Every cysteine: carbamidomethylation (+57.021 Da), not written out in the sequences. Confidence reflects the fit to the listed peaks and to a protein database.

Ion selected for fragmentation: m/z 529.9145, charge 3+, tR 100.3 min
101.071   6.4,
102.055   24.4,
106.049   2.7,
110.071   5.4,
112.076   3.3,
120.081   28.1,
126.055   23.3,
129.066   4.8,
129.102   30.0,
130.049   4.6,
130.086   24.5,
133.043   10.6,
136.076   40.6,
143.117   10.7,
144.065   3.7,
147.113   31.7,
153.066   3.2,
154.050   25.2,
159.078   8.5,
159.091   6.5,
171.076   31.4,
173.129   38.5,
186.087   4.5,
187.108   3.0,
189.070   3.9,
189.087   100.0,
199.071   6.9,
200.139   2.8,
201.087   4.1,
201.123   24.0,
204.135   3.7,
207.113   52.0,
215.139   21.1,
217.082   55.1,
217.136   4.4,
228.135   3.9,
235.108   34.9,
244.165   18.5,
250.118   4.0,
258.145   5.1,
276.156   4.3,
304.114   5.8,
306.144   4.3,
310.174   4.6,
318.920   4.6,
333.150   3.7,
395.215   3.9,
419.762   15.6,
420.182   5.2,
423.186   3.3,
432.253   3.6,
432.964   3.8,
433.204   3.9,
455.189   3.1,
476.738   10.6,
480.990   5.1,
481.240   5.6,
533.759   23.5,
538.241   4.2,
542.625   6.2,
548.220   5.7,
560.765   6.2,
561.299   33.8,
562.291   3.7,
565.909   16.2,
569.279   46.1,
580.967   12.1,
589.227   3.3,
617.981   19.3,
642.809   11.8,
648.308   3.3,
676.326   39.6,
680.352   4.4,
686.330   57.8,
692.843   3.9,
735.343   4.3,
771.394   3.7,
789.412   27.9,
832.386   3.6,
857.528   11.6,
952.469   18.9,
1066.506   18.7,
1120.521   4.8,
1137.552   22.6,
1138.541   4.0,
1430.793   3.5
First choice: SESFANYIDEREK (very strong)
Chemical formula: C68H102N18O26
Monoisotopic mass: 1586.7213 Da
Explained intensity: 64%
Protein: Centromere protein F (CENPF, P49454)
Protein positions: 997-1009
Observed mass: 1586.722 Da
Peaks accounted for:
- 147.11: y1 +K
- 276.16: y2 +E
- 432.25: y3 +R
- 561.30: y4 +E
- 676.33: y5 +D
- 789.41: y6 +I
- 395.22: y6(2+)
- 952.47: y7 +Y
- 476.74: y7(2+)
- 1066.51: y8 +N
- 533.76: y8(2+)
- 1137.55: y9 +A
- 569.28: y9(2+)
- 642.81: y10(2+) +F
- 686.33: y11(2+) +S
- 217.08: b2 +SE
- 304.11: b3 +S
- 129.10: y1-H2O
- 130.09: y1-NH3
- 258.15: y2-H2O
- 771.39: y6-H2O
- 1120.52: y9-NH3
- 560.77: y9-NH3(2+)
- 199.07: b2-H2O
- 189.09: a2
- 186.09: int AN
- 207.11: int SF-CO
- 235.11: int SF
- 306.14: int SFA
- 102.06: E immonium
- 120.08: F immonium
- 136.08: Y immonium

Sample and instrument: The sample derives from Homo sapiens. Sample conditions: material: colorectal tissue, microdissected cells (FFPE); clinical group: cancer. Protease: trypsin. Fragmented by HCD.